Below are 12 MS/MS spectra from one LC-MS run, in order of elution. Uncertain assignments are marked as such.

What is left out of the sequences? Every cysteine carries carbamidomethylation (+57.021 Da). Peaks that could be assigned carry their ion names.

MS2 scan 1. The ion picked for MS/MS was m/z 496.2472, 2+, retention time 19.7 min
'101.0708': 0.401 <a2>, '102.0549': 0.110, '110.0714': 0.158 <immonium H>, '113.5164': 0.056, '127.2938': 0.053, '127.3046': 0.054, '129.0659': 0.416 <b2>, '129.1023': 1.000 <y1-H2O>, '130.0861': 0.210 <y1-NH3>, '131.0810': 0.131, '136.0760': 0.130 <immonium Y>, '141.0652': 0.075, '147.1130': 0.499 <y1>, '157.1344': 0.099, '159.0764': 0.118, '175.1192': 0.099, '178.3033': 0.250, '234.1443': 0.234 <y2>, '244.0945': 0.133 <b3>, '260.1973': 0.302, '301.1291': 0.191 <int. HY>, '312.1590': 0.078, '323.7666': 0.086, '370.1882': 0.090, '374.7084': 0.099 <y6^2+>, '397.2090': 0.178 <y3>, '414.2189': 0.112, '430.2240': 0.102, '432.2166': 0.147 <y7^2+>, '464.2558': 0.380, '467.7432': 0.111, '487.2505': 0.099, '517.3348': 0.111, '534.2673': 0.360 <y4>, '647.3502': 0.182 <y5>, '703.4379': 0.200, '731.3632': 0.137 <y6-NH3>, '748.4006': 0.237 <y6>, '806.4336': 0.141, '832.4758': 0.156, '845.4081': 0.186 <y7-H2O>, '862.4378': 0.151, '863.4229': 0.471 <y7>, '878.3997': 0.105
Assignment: GADTLHYSK
Posterior probability: 99%
Modifications: none
Precursor neutral mass: 990.480 Da

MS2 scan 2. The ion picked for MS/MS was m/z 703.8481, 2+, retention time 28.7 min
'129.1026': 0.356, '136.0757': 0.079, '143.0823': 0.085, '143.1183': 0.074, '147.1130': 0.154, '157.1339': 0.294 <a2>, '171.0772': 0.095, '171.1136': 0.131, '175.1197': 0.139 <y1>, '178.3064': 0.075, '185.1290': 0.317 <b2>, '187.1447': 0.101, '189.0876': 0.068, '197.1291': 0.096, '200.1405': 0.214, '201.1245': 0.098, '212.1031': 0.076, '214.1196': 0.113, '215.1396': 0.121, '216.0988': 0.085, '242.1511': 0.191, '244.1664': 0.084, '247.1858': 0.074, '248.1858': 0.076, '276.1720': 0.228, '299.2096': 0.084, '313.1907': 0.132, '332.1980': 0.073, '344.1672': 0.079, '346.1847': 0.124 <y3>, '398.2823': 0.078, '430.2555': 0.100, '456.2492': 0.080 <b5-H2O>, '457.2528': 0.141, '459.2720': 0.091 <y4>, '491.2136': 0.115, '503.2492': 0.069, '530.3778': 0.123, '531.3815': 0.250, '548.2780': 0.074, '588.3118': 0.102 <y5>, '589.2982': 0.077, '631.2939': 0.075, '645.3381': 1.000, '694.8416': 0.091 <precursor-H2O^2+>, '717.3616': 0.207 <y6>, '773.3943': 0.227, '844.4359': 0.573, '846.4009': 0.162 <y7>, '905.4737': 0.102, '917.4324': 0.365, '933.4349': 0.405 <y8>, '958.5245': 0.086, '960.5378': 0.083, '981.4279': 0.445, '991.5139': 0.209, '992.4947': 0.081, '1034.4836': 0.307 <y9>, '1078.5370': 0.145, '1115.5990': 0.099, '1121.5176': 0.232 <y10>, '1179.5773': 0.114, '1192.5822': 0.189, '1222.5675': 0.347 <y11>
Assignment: ALTSTSEEELGNR
Posterior probability: 90%
Modifications: none
Precursor neutral mass: 1405.682 Da

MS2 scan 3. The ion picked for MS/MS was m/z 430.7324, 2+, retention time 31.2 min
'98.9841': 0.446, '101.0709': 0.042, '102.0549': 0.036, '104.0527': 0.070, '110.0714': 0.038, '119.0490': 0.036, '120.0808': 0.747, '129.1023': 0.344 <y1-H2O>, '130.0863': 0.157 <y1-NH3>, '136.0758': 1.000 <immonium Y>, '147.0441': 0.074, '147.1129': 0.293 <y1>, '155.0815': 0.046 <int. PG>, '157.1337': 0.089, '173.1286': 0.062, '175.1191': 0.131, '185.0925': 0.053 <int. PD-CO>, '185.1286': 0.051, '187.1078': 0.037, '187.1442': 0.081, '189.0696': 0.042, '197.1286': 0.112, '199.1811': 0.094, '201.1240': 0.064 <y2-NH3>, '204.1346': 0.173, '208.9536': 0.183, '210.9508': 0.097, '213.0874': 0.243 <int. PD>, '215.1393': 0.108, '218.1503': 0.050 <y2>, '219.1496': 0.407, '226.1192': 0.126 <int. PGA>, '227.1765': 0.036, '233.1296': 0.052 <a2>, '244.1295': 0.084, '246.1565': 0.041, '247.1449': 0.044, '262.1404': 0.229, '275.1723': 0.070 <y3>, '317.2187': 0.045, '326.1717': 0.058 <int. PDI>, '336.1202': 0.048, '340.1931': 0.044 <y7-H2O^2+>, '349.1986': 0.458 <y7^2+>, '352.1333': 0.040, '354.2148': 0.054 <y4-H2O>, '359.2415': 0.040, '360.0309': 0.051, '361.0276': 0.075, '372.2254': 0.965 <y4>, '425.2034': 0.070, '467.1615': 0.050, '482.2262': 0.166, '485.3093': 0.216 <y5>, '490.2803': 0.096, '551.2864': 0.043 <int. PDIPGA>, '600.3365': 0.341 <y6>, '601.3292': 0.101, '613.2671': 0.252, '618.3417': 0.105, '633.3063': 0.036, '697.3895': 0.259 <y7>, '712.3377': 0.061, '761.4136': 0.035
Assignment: YPDIPGAK
Posterior probability: 99%
Modifications: none
Precursor neutral mass: 859.450 Da

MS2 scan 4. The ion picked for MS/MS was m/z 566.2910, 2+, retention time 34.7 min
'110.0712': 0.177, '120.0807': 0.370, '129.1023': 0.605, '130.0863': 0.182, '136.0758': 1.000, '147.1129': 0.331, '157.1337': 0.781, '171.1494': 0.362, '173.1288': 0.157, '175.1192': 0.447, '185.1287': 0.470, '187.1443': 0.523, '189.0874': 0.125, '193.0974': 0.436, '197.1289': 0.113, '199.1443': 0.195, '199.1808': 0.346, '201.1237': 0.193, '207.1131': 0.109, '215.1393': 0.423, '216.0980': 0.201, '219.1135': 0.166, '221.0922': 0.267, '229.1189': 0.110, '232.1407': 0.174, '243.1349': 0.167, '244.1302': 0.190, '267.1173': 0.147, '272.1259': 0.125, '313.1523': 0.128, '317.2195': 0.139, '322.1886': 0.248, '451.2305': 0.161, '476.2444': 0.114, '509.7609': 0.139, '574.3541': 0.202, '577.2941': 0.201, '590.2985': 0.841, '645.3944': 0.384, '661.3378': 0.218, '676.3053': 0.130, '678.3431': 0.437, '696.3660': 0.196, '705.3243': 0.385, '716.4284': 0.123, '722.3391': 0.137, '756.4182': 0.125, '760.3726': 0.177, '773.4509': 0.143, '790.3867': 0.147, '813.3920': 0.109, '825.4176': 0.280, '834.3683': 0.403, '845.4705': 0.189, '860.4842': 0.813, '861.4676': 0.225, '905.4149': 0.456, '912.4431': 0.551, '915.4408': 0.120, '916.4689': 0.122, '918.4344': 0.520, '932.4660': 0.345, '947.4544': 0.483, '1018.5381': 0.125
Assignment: no peptide assigned
Precursor neutral mass: 1130.567 Da

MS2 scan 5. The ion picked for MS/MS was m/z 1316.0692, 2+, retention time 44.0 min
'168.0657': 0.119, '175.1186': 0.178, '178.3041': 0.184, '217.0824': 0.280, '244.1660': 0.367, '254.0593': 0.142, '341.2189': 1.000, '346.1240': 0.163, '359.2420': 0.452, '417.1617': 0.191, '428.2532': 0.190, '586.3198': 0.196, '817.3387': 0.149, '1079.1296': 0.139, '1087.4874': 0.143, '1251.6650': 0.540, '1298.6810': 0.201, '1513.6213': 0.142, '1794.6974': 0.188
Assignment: not identified
Precursor neutral mass: 2630.124 Da

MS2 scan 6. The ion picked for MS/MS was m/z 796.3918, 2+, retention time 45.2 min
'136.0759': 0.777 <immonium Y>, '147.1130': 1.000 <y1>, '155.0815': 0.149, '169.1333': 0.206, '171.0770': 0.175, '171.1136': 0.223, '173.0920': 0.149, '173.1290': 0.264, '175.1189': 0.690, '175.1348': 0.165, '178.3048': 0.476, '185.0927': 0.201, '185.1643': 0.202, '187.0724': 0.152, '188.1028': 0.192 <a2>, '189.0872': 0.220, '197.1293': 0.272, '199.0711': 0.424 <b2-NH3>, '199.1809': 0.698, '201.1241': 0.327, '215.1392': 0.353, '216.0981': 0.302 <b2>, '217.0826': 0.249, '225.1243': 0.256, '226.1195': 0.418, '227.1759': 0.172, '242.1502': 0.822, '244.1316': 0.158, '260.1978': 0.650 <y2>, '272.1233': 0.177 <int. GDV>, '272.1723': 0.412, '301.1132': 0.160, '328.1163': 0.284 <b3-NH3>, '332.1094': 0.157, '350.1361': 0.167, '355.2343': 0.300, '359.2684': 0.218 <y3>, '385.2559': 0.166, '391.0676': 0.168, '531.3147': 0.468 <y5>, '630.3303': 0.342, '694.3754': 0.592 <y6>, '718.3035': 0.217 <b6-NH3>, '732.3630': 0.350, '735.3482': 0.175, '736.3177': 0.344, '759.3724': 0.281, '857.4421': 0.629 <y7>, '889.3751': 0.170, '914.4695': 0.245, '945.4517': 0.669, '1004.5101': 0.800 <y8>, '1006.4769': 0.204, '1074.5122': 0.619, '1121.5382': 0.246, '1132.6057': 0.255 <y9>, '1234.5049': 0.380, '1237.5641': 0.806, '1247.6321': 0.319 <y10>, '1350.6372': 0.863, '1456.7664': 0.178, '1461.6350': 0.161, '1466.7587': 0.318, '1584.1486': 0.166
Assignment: NTEDKFYYGDVLK
Posterior probability: 90%
Modifications: none
Precursor neutral mass: 1590.769 Da

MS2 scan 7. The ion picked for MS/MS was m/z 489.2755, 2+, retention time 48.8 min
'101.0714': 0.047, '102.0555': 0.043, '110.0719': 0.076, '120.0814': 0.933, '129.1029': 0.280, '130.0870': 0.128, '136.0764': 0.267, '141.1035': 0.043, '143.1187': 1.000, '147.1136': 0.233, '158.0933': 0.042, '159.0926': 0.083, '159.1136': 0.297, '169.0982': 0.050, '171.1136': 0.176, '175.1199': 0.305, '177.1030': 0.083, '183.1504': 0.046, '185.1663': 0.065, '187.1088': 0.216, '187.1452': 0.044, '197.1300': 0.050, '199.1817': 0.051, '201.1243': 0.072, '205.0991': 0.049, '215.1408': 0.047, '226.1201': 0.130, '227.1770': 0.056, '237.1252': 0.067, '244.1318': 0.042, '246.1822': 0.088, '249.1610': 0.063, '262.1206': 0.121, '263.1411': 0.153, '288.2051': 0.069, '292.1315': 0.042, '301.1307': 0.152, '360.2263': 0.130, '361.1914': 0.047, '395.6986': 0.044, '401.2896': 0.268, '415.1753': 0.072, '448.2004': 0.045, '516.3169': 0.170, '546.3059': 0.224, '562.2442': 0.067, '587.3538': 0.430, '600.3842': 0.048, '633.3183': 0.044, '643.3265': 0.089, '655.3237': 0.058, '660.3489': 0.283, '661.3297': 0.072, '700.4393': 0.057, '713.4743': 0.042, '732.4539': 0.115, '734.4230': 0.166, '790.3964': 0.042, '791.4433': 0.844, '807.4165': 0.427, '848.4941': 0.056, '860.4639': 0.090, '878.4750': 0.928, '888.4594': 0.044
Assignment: no peptide assigned
Precursor neutral mass: 976.536 Da

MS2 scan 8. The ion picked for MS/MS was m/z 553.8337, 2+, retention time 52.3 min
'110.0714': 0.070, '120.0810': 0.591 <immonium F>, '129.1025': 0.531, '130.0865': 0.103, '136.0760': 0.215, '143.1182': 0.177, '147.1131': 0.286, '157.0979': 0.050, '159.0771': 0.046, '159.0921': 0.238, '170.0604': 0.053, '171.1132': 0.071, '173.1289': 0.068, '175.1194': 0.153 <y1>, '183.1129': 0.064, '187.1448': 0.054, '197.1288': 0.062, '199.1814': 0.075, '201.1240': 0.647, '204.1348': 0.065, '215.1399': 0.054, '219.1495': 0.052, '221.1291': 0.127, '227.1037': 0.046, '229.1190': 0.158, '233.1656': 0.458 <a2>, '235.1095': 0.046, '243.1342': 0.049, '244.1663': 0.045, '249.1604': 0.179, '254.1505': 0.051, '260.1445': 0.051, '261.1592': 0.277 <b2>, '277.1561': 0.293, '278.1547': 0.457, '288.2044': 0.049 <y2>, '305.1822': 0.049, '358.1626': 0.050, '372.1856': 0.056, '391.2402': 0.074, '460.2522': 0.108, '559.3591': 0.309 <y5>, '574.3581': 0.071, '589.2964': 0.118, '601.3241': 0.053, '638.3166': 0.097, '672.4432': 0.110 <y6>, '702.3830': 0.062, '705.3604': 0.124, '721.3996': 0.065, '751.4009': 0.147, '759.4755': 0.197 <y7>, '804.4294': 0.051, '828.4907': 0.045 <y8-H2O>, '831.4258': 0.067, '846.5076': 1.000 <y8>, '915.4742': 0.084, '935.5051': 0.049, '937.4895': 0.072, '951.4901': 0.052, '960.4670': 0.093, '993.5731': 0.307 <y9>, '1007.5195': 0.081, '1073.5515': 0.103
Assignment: IFSSLGTILR
Posterior probability: 98%
Modifications: none
Precursor neutral mass: 1105.653 Da

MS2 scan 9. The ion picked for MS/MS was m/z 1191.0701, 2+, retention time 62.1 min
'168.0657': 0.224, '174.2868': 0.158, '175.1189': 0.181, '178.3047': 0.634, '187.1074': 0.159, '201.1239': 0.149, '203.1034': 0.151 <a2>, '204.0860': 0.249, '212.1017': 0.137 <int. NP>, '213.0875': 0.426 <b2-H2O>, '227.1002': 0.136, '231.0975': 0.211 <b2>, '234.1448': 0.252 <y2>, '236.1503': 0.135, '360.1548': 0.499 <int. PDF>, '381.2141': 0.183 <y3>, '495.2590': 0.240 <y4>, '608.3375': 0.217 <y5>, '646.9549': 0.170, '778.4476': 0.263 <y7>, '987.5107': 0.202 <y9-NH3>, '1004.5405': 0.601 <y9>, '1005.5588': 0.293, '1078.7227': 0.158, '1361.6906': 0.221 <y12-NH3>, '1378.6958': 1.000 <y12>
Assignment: TEEGNPDFLPNYPEGIINFSK
Posterior probability: 90%
Modifications: none
Precursor neutral mass: 2380.126 Da

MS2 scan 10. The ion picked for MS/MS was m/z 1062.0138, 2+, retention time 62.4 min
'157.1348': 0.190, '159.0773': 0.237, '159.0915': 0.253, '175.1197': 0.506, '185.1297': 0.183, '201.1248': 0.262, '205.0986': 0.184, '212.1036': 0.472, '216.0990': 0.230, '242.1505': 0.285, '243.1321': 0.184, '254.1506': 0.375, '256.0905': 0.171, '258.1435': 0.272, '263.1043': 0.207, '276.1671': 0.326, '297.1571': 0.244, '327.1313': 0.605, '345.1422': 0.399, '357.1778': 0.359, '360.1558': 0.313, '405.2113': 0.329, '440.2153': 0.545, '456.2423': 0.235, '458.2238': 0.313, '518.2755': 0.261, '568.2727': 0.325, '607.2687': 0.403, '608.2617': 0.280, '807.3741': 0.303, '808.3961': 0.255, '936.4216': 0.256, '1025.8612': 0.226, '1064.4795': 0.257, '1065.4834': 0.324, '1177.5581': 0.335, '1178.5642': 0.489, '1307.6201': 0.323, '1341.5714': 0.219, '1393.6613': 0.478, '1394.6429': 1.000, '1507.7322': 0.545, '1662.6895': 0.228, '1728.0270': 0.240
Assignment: no peptide assigned
Precursor neutral mass: 2122.013 Da

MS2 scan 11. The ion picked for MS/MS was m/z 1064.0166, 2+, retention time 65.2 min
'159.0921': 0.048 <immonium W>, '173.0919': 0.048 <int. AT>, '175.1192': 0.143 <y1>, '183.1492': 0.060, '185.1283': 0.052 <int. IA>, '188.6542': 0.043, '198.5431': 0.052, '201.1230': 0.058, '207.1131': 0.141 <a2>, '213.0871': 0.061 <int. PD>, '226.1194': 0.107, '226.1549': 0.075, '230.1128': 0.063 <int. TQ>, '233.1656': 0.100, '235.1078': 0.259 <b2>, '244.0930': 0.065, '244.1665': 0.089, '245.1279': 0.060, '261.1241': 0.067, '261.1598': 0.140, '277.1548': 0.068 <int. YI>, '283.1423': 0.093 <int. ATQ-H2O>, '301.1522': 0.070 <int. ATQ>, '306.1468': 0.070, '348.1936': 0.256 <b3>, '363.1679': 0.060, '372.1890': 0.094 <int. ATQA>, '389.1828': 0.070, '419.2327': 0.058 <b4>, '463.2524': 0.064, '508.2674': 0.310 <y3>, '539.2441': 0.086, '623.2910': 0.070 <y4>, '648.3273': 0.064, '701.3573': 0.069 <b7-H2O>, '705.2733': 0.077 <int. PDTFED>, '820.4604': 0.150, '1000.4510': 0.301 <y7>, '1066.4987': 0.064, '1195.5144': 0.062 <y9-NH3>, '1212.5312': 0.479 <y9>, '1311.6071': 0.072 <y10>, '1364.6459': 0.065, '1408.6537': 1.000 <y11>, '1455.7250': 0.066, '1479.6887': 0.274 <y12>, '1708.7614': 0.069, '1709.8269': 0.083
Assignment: AYIATQAPVPDTFEDFWR
Posterior probability: 99%
Modifications: none
Precursor neutral mass: 2126.019 Da

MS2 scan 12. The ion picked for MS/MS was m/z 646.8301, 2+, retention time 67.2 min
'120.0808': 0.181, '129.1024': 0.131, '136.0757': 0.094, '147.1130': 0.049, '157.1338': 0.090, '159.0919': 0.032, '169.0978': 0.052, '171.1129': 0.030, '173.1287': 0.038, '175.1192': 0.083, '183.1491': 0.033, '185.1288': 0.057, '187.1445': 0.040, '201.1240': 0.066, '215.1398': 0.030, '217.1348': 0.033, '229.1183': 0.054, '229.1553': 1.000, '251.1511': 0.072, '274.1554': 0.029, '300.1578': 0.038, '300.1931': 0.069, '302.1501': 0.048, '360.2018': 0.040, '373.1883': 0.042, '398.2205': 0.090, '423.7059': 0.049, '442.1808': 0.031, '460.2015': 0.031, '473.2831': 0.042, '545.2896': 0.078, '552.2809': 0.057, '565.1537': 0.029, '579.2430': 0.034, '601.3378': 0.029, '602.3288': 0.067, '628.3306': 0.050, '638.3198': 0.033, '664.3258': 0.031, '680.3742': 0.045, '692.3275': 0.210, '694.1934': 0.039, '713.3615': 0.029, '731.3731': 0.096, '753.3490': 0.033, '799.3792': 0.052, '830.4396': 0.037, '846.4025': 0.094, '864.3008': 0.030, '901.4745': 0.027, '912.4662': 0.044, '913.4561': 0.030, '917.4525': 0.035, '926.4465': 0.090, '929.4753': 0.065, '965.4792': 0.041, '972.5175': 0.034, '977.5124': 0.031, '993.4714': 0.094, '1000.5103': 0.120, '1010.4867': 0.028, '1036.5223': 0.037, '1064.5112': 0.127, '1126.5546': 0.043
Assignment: unknown
Precursor neutral mass: 1291.646 Da

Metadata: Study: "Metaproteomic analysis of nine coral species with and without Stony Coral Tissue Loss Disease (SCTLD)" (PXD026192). Sample conditions: organism: Pseudodiploria clivosa; material: coral nubbin (tissue with skeleton). The proteins underwent trypsin digestion. The peptides were measured on Orbitrap Fusion Lumos.